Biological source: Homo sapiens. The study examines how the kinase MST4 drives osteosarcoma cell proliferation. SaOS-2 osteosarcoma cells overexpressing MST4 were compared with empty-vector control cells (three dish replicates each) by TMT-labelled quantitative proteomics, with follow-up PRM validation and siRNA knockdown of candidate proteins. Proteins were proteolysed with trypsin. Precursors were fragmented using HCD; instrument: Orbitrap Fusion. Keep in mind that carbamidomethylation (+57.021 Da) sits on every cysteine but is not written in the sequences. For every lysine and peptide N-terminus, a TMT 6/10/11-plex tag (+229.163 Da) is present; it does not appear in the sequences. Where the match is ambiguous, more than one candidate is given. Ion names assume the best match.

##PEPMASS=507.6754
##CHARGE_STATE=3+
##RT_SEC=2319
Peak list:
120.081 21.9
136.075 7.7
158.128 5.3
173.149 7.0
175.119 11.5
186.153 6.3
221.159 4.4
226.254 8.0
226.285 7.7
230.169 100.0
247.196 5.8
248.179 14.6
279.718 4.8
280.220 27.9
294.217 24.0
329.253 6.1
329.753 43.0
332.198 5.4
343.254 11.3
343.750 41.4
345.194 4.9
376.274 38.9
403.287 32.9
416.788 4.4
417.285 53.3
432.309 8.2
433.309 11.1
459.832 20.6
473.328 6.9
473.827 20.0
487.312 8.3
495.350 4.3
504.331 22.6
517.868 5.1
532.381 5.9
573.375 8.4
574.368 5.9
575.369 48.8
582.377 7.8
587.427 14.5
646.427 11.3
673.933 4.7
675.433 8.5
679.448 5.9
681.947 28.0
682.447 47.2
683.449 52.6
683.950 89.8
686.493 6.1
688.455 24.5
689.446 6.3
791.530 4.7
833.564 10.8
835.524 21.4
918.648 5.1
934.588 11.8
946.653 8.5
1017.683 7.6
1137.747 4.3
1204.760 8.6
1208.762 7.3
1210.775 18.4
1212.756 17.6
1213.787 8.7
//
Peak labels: 120.08 is immonium F | 230.17 is intact tag | 294.22 is b1 2+ | 332.20 is internal FLA | 343.75 is b2 2+ | 376.27 is y1 | 417.29 is b3 2+ | 473.83 is b4 2+ | 487.31 is y2-NH3 | 504.33 is y2 | 573.38 is b6 2+ | 575.37 is y3 | 587.43 is b1 | 686.49 is b2 | 688.46 is y4 | 833.56 is b3 | 835.52 is y5 | 918.65 is a4 | 934.59 is y6 | 946.65 is b4 | 1017.68 is b5
Call: KVFLAQK (confidence 0.99)
Monoisotopic mass: 1520.0059 Da
Explained intensity: 45%
Backbone bonds with an ion: 6 of 6
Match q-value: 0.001
Neutral mass: 1520.004 Da
Order not shown by the fragments: none